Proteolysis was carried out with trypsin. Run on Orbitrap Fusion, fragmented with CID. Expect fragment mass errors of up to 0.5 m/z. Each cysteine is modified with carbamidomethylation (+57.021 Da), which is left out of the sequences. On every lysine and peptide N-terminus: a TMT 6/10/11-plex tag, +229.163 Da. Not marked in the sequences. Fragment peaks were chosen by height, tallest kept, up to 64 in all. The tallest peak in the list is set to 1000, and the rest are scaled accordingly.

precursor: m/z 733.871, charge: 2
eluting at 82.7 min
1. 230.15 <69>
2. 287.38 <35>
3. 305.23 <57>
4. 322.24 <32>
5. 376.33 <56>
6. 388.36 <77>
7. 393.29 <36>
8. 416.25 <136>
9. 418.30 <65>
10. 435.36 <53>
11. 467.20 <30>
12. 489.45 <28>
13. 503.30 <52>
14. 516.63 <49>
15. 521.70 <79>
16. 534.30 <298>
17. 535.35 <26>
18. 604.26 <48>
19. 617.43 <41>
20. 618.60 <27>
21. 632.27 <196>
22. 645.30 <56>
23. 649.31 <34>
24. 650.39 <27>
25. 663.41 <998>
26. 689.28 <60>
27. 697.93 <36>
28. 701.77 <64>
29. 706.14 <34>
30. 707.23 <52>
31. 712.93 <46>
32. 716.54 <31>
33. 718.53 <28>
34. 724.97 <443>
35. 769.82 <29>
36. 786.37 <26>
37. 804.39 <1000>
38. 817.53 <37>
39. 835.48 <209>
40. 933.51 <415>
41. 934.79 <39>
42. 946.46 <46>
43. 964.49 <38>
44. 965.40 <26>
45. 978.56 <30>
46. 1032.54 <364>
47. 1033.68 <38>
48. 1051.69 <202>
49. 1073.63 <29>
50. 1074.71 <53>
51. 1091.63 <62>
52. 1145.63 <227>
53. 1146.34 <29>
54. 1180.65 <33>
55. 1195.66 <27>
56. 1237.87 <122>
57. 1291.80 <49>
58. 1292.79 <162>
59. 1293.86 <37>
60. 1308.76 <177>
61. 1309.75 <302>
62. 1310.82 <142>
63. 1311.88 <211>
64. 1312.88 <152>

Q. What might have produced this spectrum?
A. GESEGDEVLFR
Probability: 0.99
Lower-ranked matches: none

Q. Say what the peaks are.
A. {"322.24": "y2", "435.36": "y3", "534.30": "y4", "663.41": "y5", "835.48": "y7", "964.49": "y8", "1051.69": "y9", "1180.65": "y10", "287.38": "b1", "416.25": "b2", "503.30": "b3", "632.27": "b4", "689.28": "b5", "804.39": "b6", "933.51": "b7", "1032.54": "b8", "1145.63": "b9", "1292.79": "b10", "305.23": "y2-NH3", "817.53": "y7-H2O", "946.46": "y8-H2O", "786.37": "b6-H2O", "388.36": "a2", "604.26": "a4", "724.97": "precursor-H2O++", "535.35": "y4 13C", "965.40": "y8 13C", "1293.86": "b10 13C"}

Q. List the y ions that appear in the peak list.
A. y2, y3, y4, y5, y7, y8, y9 and y10.

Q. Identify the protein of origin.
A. Nuclear pore complex protein (PAPYR_5333, A0ABQ8UJ38), residues 203 to 213.